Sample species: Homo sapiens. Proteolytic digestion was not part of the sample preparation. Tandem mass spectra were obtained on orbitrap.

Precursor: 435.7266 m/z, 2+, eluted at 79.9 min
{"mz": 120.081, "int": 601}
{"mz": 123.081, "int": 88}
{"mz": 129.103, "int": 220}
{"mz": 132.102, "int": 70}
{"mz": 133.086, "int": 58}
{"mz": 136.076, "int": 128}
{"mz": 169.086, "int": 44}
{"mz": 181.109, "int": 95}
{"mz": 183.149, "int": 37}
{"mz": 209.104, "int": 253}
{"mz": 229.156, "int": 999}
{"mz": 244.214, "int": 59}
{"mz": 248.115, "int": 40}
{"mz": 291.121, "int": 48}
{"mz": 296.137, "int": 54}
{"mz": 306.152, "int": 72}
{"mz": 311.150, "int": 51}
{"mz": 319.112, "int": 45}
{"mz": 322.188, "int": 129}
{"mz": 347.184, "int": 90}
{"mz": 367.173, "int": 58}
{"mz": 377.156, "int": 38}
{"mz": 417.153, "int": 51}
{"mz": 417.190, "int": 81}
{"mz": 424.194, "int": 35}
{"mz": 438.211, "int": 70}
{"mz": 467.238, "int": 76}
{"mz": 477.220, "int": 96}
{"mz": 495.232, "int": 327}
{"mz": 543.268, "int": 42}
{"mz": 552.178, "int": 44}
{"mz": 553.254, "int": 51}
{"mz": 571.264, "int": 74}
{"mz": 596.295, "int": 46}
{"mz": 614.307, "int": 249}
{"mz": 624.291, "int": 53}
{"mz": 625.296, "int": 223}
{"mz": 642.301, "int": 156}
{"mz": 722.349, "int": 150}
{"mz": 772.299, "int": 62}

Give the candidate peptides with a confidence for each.
  HASAAGFPL (confidence 99%)

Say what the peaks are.
imm(F) = 120.08, y1 = 132.10, a2 = 181.11, b2 = 209.10, y2 = 229.16, b3 = 296.14, b4 = 367.17, b5 = 438.21, a6 = 467.24, b6-H2O = 477.22, b6 = 495.23, a7 = 614.31, b7-H2O = 624.29, b7 = 642.30